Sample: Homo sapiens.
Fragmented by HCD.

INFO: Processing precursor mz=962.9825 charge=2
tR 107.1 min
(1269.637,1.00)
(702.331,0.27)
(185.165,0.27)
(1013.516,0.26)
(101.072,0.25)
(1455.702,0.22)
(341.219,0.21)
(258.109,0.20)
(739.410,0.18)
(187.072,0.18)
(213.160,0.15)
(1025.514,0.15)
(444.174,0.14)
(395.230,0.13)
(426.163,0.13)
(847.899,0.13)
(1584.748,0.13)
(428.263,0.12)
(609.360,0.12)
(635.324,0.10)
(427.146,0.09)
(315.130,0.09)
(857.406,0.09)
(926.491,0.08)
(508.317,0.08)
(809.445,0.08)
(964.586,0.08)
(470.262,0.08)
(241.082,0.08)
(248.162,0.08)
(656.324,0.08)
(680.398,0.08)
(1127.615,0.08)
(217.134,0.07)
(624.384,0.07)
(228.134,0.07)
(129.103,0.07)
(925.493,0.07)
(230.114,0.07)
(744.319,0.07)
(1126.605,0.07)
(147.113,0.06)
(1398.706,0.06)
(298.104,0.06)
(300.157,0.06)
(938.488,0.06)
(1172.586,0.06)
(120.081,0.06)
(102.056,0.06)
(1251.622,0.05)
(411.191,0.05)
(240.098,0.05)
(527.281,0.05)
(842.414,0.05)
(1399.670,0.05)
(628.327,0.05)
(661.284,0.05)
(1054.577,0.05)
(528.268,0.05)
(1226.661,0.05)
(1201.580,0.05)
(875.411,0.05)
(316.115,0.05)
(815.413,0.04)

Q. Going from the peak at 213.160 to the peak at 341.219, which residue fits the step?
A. A difference of 128.059 is observed; it matches glutamine (Q), residue mass 128.059.

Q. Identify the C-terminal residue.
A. Residue: lysine (K).

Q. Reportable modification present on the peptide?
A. Nope.

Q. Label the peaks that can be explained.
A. 147.113 = y1 +K, 248.162 = y2 +T, 395.230 = y3 +F, 508.317 = y4 +L, 609.360 = y5 +T, 680.398 = y6 +A, 809.445 = y7 +E, 938.488 = y8 +E, 1025.514 = y9 +S, 1172.586 = y10 +F, 1269.637 = y11 +P, 635.324 = y11++, 1455.702 = y13 +GE, 1584.748 = y14 +E, 213.160 = b2 +LV, 341.219 = b3 +Q, 470.262 = b4 +E, 527.281 = b5 +G, 656.324 = b6 +E, 129.103 = y1-H2O, 1251.622 = y11-H2O, 847.899 = y15-H2O++, 185.165 = a2, 628.327 = a6, 187.072 = int. EG, 228.134 = int. VQ, 230.114 = int. QE-CO, 240.098 = int. QE-H2O, 258.109 = int. QE, 298.104 = int. EGE-H2O, 315.130 = int. QEG, 316.115 = int. EGE, 444.174 = int. QEGE, 661.284 = int. PFSEEA, 101.072 = immonium Q, 102.056 = immonium E, 120.081 = immonium F

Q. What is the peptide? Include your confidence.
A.
- LVQEGEPFSEEATLFTK (0.99)

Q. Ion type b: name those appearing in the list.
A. b2, b3, b4, b5 and b6.